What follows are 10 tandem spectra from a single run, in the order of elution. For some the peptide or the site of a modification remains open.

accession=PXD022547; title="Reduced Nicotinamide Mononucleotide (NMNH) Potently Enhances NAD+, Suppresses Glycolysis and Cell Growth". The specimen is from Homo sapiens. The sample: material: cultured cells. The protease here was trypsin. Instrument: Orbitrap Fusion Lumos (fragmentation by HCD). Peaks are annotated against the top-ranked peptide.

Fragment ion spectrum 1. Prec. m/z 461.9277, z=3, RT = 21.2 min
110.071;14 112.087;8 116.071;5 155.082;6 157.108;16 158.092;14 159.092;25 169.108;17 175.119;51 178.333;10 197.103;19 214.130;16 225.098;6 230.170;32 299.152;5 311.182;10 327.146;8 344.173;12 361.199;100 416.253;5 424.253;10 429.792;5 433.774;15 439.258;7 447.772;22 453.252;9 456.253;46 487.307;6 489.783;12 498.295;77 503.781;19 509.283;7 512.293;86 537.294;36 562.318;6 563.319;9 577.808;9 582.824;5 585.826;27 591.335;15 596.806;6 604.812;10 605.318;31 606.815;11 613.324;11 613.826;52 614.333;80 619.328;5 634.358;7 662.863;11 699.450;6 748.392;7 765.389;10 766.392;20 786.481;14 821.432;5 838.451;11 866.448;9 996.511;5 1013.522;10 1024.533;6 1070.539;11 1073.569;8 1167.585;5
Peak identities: y2 at 361.199, b7^2+ at 512.293, y8^2+ at 614.333, y1 at 175.119, prec-NH3^3+ at 456.253, intact tag at 230.170, y7^2+ at 585.826, W immonium at 159.092, b6^2+ at 447.772, b2-NH3 at 197.103, b7-NH3^2+ at 503.781, y1-H2O at 157.108, b2 at 214.130, y1-NH3 at 158.092, y2-NH3 at 344.173, b3 at 311.182, y4^2+ at 424.253, R-NH3 immonium at 112.087, b6-NH3^2+ at 439.258, internal-GP at 155.082, internal-EK[+229.1629] at 487.307
Best match: RGPPEK[+229.1629]EWR (99%)
Error: -0.7 ppm; Bonds covered: 7 of 8; Precursor neutral mass: 1382.761 Da

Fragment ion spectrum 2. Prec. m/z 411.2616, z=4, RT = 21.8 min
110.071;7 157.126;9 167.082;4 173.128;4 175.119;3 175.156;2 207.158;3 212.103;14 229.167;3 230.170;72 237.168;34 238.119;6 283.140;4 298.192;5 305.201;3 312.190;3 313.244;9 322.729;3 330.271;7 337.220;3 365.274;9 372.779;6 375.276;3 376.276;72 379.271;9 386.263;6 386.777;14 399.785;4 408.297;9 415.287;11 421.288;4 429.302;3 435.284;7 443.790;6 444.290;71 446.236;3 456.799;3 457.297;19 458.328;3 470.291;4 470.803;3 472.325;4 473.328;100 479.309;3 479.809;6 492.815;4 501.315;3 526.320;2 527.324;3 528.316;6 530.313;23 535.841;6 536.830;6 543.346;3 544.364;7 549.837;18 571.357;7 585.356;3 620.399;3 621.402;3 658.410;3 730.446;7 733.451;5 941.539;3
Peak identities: y2 at 473.328, intact tag at 230.170, y1 at 376.276, b4^2+ at 444.290, y2^2+ at 237.168, internal-GK[+229.1629]D at 530.313, b6^2+ at 549.837, internal-PN at 212.103, b3^2+ at 386.777, b2 at 415.287, y3 at 544.364, b4-H2O^2+ at 435.284, a1 at 330.271, internal-PNA at 283.140, b5^2+ at 492.815, b7^2+ at 585.356, y4 at 658.410
Best match: [+229.1629]-KGK[+229.1629]DPNAPK[+229.1629] (55%); else K[+229.1629]GK[+229.1629]DPNAPK[+229.1629] (40%)
Too few site-determining ions to place the modification firmly.
Precursor neutral mass: 1641.017 Da

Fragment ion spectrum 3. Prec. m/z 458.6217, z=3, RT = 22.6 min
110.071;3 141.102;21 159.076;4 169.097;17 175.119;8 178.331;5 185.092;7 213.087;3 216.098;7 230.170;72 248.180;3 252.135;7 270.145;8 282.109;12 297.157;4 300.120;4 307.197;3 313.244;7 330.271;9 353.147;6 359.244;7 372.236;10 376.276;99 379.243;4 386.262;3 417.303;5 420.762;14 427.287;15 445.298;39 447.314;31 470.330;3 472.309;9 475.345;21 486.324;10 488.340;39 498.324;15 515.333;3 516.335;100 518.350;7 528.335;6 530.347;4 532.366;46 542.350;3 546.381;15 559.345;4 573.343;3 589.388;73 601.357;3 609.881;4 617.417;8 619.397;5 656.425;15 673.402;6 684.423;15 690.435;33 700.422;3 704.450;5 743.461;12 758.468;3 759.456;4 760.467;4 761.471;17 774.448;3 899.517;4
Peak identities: b3 at 516.335, y1 at 376.276, y4 at 589.388, intact tag at 230.170, y3 at 532.366, b2 at 445.298, a3 at 488.340, y5 at 690.435, internal-AP-CO at 141.102, y2 at 475.345, y6 at 761.471, internal-AP at 169.097, a5 at 656.425, b5 at 684.423, b3-H2O at 498.324, b2-H2O at 427.287, y7-H2O^2+ at 420.762, y6-H2O at 743.461, y6-H2O^2+ at 372.236, a1 at 330.271, internal-PAT at 270.145, internal-TGG at 216.098, internal-PAT-H2O at 252.135, a2 at 417.303, b8 at 899.517, internal-SA at 159.076, b4^2+ at 307.197
Best match: K[+229.1629]SAPATGGVK[+229.1629] (95%)
Error: -0.8 ppm; Bonds covered: 8 of 9; Precursor neutral mass: 1372.843 Da

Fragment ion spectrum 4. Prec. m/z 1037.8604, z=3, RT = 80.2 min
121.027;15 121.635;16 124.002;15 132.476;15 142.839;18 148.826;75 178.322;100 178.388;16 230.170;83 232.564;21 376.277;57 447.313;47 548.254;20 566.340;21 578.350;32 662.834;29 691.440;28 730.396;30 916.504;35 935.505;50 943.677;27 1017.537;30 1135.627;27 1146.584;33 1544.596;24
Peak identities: intact tag at 230.170, y1 at 376.277, y6 at 935.505, y2 at 447.313, b6 at 916.504, b8 at 1146.584, y3 at 578.350, b4 at 730.396, b7 at 1017.537, y4 at 691.440, y8 at 1135.627
Best match: K[+229.1629]QEDSVTELTVEDSGESLEDLMAK[+229.1629] (80%); else [+229.1629]-KQEDSVTELTVEDSGESLEDLMAK[+229.1629] (10%)
Too few site-determining ions to place the modification firmly.
Precursor neutral mass: 3110.559 Da

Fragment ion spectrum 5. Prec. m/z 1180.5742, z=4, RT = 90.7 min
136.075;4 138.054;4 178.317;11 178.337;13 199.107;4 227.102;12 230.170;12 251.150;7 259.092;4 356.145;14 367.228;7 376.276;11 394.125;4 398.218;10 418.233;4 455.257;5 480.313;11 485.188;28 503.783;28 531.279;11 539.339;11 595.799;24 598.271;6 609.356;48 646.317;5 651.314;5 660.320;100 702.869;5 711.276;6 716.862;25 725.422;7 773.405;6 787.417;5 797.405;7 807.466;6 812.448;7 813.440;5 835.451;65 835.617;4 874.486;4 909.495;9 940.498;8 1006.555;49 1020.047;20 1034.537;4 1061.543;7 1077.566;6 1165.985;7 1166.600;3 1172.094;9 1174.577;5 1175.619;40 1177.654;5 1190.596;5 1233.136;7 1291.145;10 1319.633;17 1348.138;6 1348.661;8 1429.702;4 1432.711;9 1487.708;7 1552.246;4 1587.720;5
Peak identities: b9^2+ at 660.320, b5 at 835.451, y6 at 1006.555, b3 at 609.356, y18^2+ at 1175.619, y6^2+ at 503.783, internal-EPEE at 485.188, b10^2+ at 716.862, b8^2+ at 595.799, y15^2+ at 1020.047, b9 at 1319.633, internal-EPE at 356.145, internal-EP at 227.102, intact tag at 230.170, y1 at 376.276, y2 at 539.339, b7^2+ at 531.279, b2 at 480.313, y4-NH3^2+ at 398.218, y5 at 909.495, b10 at 1432.711, y4 at 812.448, b1 at 367.228, y3 at 725.422, b7 at 1061.543, y19^2+ at 1233.136, y16^2+ at 1077.566, internal-PEEEI at 598.271, b11^2+ at 773.405, b9-H2O^2+ at 651.314, b8 at 1190.596, y5^2+ at 455.257, y22^2+ at 1429.702, internal-EP-CO at 199.107, internal-DYD at 394.125, Y immonium at 136.075, internal-EE at 259.092, b5^2+ at 418.233, y18-H2O^2+ at 1166.600
Best match: [+229.1629]-HLEPEPEEEIIAEDYDDDPVDYEATRLEGLPPSWYK[+229.1629] picked at isotope +1 (99%)
Bonds covered: 20 of 35; Precursor neutral mass: 4718.268 Da (M+1 peak)

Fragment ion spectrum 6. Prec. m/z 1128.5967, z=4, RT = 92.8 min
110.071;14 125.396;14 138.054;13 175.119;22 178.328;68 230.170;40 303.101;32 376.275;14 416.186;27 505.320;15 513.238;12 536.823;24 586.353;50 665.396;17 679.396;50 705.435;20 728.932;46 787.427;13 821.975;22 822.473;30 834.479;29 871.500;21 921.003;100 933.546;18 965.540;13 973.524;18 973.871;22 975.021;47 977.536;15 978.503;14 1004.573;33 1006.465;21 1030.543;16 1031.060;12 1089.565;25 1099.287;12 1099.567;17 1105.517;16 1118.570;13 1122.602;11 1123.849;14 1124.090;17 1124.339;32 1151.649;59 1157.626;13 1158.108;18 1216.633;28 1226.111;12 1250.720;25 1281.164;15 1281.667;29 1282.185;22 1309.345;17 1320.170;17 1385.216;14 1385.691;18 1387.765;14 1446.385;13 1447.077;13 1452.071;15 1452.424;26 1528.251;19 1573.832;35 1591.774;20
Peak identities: b7^2+ at 586.353, b8^2+ at 679.396, y14^2+ at 975.021, b9^2+ at 728.932, intact tag at 230.170, b10^2+ isotope at 822.473, y19-H2O^2+ at 1281.667, y10 at 1216.633, b15-H2O^2+ at 1089.565, b6^2+ at 536.823, b10^2+ at 821.975, y1 at 175.119, b11^2+ at 871.500, y13 at 1591.774, b16-H2O^2+ at 1158.108, b19^3+ at 973.524, y9-H2O at 1099.567, b18^2+ at 1281.164, H immonium at 110.071, prec-NH3^4+ at 1123.849, y17^2+ at 1157.626, b13^2+ at 965.540
Best match: [+229.1629]-LGADK[+229.1629]EVWVWVMGEHHLDK[+229.1629]PYDVLC[+57.0215]NEIIAER picked at isotope +2 (90%)
Bonds covered: 12 of 31; Precursor neutral mass: 4510.358 Da (M+2 peak)

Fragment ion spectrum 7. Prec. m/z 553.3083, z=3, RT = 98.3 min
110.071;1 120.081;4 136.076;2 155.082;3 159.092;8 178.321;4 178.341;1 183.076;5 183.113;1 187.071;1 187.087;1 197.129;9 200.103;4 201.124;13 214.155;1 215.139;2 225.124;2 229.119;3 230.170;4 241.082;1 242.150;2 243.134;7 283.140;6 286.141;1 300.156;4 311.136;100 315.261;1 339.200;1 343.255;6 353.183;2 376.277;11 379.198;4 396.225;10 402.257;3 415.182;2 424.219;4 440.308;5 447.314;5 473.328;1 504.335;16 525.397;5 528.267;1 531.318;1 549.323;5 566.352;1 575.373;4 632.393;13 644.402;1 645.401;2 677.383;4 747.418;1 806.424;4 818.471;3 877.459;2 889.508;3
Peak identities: y3 at 504.335, a2 at 201.124, y5 at 632.393, y1 at 376.277, W immonium at 159.092, y2 at 447.314, y4 at 575.373, intact tag at 230.170, internal-AGA at 200.103, internal-LGE at 300.156, y6 at 818.471, b2 at 229.119, y7 at 889.508, b4 at 415.182, b5 at 528.267, b3 at 286.141
Best match: DLGELLQAWGAGAK[+229.1629] (99%)
Error: -0.4 ppm; Bonds covered: 11 of 13; Precursor neutral mass: 1656.903 Da

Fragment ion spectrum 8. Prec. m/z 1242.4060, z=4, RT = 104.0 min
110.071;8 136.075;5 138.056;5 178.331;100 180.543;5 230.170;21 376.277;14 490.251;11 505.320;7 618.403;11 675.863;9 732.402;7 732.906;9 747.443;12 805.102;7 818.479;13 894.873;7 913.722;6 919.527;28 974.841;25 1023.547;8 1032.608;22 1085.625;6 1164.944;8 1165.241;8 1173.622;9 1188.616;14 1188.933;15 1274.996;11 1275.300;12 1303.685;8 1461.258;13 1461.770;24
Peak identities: y6 at 919.527, b19^2+ isotope at 1461.770, y7 at 1032.608, intact tag at 230.170, y1 at 376.277, y5 at 818.479, b19^2+ at 1461.258, y4 at 747.443, y3 at 618.403, b2 at 490.251, b8^2+ isotope at 732.906, b7^2+ at 675.863, H immonium at 110.071, b16^2+ at 1303.685, b8^2+ at 732.402, y2 at 505.320, Y immonium at 136.075
Best match: [+229.1629]-MEPENK[+229.1629]YLPELMAEK[+229.1629]DSLDPSFTHAMQLLTAEIEK[+229.1629] picked at isotope +1 (75%); else [+229.1629]-MEPENK[+229.1629]YLPELMAEK[+229.1629]DSLDPSFTHAMQ[+0.9840]LLTAEIEK[+229.1629] (15%)
The 1 Da shift has two readings: isotope or deamidation.
Precursor neutral mass: 4965.595 Da (M+1 peak)

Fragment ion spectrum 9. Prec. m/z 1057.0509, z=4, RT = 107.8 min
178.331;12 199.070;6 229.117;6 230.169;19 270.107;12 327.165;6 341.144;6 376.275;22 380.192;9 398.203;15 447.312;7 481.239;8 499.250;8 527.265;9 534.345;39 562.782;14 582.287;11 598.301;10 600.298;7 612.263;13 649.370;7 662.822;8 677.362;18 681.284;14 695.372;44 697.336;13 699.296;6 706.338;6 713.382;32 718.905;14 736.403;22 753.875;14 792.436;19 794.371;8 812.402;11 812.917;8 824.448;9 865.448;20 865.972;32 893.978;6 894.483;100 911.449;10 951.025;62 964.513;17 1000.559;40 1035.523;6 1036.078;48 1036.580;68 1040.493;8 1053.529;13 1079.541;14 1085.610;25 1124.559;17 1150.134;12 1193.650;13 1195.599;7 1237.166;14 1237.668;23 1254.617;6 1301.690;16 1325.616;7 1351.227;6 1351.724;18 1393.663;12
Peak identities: y12^2+ at 894.483, y15^2+ isotope at 1036.580, y13^2+ at 951.025, y15^2+ at 1036.078, b8-H2O at 695.372, y14^2+ at 1000.559, y3 at 534.345, b8 at 713.382, y11^2+ at 865.972, y16^2+ at 1085.610, y19^2+ isotope at 1237.668, y1 at 376.275, y5 at 736.403, y6 at 865.448, y10^2+ at 792.436, intact tag at 230.169, y21^2+ isotope at 1351.724, y7 at 964.513, b13 at 1124.559, y20^2+ at 1301.690, b5 at 398.203, y9^2+ at 718.905, y8 at 1079.541, y19^2+ at 1237.166, b12 at 1053.529, y18^2+ at 1193.650, y17^2+ at 1150.134, internal-PDG at 270.107, b16-H2O at 1393.663, b7-H2O at 582.287, b5-H2O at 380.192, b6-H2O at 481.239, b6 at 499.250, y4 at 649.370, y2 at 447.312, b7 at 600.298, b14 at 1195.599, y21^2+ at 1351.227, internal-VE at 229.117, internal-PDGA at 341.144, b4 at 327.165
Best match: TGPAATTLPDGAAAESLVESSEVAVIGFFK[+229.1629]DVESDSAK[+229.1629] (99%)
Error: +0.3 ppm; Bonds covered: 29 of 37; Precursor neutral mass: 4224.174 Da

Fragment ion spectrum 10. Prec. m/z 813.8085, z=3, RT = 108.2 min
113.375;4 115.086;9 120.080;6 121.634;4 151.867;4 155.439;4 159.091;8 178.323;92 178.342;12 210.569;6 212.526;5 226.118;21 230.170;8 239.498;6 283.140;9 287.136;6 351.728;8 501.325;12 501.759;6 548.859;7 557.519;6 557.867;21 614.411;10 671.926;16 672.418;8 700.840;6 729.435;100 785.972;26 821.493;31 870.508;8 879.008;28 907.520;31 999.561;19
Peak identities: b9^2+ at 729.435, b11^2+ at 821.493, b13^2+ at 907.520, b12^2+ at 879.008, b10^2+ at 785.972, internal-PQ at 226.118, b6^2+ at 557.867, b8^2+ at 671.926, b5^2+ at 501.325, b7^2+ at 614.411, internal-GPQ at 283.140, intact tag at 230.170, b12-NH3^2+ at 870.508, b2^2+ at 351.728, b6-H2O^2+ at 548.859
Best match: [+229.1629]-K[+229.1629]DVLSIIDDLADGPQILVG (99%)
Error: -0.0 ppm; Bonds covered: 10 of 18; Precursor neutral mass: 2438.404 Da; Peptide ends: one end was not made by the enzyme